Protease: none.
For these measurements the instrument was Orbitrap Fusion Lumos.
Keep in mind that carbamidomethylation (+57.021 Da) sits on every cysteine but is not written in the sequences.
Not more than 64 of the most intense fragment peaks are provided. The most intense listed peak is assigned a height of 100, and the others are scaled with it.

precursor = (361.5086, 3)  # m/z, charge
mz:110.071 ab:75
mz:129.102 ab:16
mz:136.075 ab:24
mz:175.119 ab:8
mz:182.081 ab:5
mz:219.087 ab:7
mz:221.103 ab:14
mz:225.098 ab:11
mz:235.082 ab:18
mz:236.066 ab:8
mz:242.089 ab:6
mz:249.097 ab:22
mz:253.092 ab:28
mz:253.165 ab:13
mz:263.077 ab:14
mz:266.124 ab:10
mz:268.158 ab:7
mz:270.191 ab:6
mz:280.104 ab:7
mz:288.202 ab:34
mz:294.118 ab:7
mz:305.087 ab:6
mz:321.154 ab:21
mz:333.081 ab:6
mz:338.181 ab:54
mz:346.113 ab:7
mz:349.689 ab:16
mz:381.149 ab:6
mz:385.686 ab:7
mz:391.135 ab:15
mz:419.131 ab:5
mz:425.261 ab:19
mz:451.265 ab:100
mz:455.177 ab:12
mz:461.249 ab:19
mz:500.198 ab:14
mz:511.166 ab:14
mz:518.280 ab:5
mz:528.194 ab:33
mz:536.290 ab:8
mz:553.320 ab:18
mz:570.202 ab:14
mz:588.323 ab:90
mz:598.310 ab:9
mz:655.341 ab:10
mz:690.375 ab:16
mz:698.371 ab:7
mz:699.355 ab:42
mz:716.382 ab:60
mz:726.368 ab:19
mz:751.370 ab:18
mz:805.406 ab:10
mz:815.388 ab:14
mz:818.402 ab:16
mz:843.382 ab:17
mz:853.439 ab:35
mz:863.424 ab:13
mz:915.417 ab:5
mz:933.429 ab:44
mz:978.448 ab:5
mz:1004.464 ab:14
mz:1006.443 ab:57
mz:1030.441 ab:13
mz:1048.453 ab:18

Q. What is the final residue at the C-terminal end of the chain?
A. Y, that is, tyrosine.

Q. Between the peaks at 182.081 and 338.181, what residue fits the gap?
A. The interval measures 156.100 and matches arginine (R), residue mass 156.101.

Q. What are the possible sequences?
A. NDHQHIRY
ID confidence: almost certain, 99%
Next best: nothing close

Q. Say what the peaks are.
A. 182.081: y1 | 338.181: y2 | 451.265: y3 | 588.323: y4 | 716.382: y5 | 853.439: y6 | 321.154: y2-NH3 | 699.355: y5-NH3 | 381.149: int DHQ | 110.071: imm. H | 136.075: imm. Y

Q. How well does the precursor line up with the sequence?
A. Theory gives m/z 361.5091; the error is then -1.3 ppm.

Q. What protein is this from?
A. Galactose-1-phosphate uridylyltransferase (GALT, P07902, Homo sapiens), residues 27 to 34.

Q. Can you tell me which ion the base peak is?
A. At m/z 451.265 the ion is y3, which denotes the last 3 residues (IRY), charge 1+.

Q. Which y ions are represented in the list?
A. y1, y2, y3, y4, y5 and y6.